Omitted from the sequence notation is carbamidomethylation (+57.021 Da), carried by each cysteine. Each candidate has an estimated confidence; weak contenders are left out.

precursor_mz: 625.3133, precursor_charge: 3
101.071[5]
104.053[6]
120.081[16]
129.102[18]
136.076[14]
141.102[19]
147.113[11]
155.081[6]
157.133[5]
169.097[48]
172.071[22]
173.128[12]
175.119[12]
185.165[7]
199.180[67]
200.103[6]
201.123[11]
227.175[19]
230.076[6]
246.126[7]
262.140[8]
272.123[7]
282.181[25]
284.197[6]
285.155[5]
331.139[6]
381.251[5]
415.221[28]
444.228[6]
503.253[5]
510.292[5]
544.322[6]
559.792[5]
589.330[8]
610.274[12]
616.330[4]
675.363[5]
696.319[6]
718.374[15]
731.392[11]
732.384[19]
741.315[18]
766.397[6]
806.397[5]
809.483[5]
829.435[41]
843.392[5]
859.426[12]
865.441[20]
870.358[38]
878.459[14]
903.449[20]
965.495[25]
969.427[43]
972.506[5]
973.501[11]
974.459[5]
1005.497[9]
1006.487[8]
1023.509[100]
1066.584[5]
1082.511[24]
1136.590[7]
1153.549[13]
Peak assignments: 175.119 -> y1 | 544.322 -> y5 | 675.363 -> y6 | 732.384 -> y7 | 829.435 -> y8 | 415.221 -> y8^2+ | 331.139 -> b3 | 444.228 -> b4 | 859.426 -> b9 | 974.459 -> b10 | 246.126 -> a2 | 104.053 -> immonium M
Proposed sequence: CIGILTSGGDAPGMNAAIR (prob. 99%)
Calculated monoisotopic mass: 1872.9186 Da; Error: -0.3 ppm; Matched intensity: 16%; Bonds covered: 9 of 18; Observed mass: 1872.918 Da
Further peaks fit a co-eluting peptide: IIGTFEEITAR (2+), giving 227.175 -> b2 | 284.197 -> b3 | 589.330 -> y5 | 718.374 -> y6 | 865.441 -> y7 | 1023.509 -> y9 | 1136.590 -> y10

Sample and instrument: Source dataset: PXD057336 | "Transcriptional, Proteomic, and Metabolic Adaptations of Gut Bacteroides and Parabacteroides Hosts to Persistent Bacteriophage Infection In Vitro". The protease used was trypsin. Fragmentation was carried out by HCD, with Orbitrap Exploris 480 as the instrument.